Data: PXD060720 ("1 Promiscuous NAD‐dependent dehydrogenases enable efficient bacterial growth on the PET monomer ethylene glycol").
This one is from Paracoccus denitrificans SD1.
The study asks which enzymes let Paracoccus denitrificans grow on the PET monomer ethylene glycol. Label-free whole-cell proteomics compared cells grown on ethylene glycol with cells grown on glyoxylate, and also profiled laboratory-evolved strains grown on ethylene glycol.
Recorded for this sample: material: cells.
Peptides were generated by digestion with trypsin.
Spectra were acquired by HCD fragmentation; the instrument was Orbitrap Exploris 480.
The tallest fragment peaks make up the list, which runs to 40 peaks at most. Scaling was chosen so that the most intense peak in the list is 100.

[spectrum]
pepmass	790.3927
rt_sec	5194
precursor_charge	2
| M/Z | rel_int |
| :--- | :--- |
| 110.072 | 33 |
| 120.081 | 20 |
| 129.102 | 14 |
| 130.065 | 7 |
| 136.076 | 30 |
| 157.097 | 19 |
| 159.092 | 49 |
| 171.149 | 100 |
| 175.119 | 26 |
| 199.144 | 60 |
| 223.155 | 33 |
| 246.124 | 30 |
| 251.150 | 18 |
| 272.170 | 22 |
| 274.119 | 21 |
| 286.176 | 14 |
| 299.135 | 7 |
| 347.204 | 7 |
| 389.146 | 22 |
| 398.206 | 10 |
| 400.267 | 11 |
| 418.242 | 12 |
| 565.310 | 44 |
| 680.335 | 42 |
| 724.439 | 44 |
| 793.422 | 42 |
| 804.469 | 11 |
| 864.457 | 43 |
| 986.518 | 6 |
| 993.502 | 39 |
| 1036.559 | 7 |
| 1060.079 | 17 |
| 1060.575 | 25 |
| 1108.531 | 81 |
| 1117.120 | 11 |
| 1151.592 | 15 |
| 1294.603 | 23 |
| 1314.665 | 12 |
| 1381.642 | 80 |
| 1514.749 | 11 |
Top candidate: VVSWDEALDFAATR
Probability correct: 99%
Formula: C71H106N18O23
Monoisotopic mass: 1578.7678 Da
Precursor error: +1.9 ppm
Bonds covered: 11 of 13
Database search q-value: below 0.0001
Protein's organism: Paracoccus denitrificans
Annotated peaks:
immonium F: 120.081
immonium W: 159.092
a2: 171.149
y1: 175.119
b2: 199.144
internal SW-CO: 246.124
internal SW: 274.119
b3: 286.176
y3: 347.204
internal SWD: 389.146
y4: 418.242
y5: 565.310
y6: 680.335
y7: 793.422
y8: 864.457
y9: 993.502
y10: 1108.531
y11: 1294.603
y12: 1381.642